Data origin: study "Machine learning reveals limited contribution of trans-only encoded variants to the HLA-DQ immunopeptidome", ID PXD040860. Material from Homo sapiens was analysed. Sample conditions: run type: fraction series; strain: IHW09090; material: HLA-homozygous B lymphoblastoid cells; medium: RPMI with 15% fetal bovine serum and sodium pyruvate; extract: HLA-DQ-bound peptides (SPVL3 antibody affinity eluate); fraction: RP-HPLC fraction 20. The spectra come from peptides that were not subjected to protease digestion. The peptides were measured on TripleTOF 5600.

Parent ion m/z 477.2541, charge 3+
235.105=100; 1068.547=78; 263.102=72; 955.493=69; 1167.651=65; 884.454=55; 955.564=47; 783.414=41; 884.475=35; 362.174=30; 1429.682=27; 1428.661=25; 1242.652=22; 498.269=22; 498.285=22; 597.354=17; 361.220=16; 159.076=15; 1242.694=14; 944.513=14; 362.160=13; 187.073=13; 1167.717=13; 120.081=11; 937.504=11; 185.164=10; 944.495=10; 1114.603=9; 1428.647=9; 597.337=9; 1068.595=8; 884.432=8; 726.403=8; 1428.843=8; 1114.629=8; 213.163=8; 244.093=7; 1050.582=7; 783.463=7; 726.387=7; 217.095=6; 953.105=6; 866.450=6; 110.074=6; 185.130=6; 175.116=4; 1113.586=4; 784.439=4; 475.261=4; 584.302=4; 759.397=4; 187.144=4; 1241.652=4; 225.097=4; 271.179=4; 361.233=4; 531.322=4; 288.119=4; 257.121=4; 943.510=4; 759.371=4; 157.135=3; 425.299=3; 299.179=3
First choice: DFVIATGEVHSVR (0.99)
Mods: none | Calculated monoisotopic mass: 1428.7361 Da | Precursor mass error: +3.0 ppm | Cleavages seen: 10 of 12 | Protein match: GDP-mannose 4,6 dehydratase (GMDS, O60547) | Residues: 270-282 | Species: Homo sapiens | Measured neutral mass: 1428.740 Da
Peak identities:
235.105=100 a2; 1068.547=78 n/a; 263.102=72 b2; 955.493=69 y9; 1167.651=65 y11; 884.454=55 y8; 955.564=47 n/a; 783.414=41 y7; 884.475=35 n/a; 362.174=30 b3; 1429.682=27 n/a; 1428.661=25 n/a; 1242.652=22 n/a; 498.269=22 n/a; 498.285=22 y4; 597.354=17 y5; 361.220=16 y3; 159.076=15 internal-TG; 1242.694=14 n/a; 944.513=14 n/a; 362.160=13 n/a; 187.073=13 internal-GE; 1167.717=13 n/a; 120.081=11 imm. F; 937.504=11 n/a; 185.164=10 n/a; 944.495=10 n/a; 1114.603=9 n/a; 1428.647=9 n/a; 597.337=9 n/a; 1068.595=8 y10; 884.432=8 n/a; 726.403=8 n/a; 1428.843=8 n/a; 1114.629=8 n/a; 213.163=8 n/a; 244.093=7 n/a; 1050.582=7 y10-H2O; 783.463=7 n/a; 726.387=7 y6; 217.095=6 n/a; 953.105=6 n/a; 866.450=6 y8-H2O; 110.074=6 imm. H; 185.130=6 internal-IA; 175.116=4 y1; 1113.586=4 n/a; 784.439=4 n/a; 475.261=4 b4; 584.302=4 n/a; 759.397=4 n/a; 187.144=4 n/a; 1241.652=4 n/a; 225.097=4 internal-HS; 271.179=4 n/a; 361.233=4 n/a; 531.322=4 n/a; 288.119=4 internal-TGE; 257.121=4 n/a; 943.510=4 n/a; 759.371=4 n/a; 157.135=3 internal-IA-CO; 425.299=3 n/a; 299.179=3 y5(2+)